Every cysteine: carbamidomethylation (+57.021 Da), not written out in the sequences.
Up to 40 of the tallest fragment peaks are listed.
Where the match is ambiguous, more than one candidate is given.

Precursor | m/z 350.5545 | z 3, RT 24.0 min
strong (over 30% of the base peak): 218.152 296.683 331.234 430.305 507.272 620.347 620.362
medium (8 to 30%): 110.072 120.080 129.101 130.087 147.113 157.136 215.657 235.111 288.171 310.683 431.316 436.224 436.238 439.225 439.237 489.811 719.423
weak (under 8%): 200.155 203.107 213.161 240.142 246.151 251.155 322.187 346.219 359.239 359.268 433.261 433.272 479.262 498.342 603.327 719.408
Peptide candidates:
- ALHNALVLAK	99%
Modifications: none | Elemental formula: C48H84N14O12 | Bonds covered: 9 of 9 | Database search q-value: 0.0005 | Precursor neutral mass: 1048.642 Da
Explained peaks:
imm H	110.072
y1-H2O+	129.101
y1-NH3+	130.087
y1+	147.113
a2+	157.136
internal-LV	213.161
y4++	215.657
y2+	218.152
internal-LH	251.155
b6++	310.683
b3+	322.187
y3+	331.234
y4+	430.305
y4+ M+1	431.316
y8++	433.261
b4+	436.224
internal-LHNA	436.238
y9++	489.811
b5+	507.272
b6-NH3+	603.327
b6+	620.347
b7+	719.423

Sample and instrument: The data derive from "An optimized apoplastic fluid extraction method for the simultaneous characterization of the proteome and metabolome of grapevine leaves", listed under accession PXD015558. The sample was prepared from Vitis vinifera. Sample details: material: leaf apoplastic fluid; extract: apoplastic proteins, methanol/ammonium acetate precipitated, in-gel trypsin digest. The digest was prepared with trypsin. Run on TripleTOF 6600.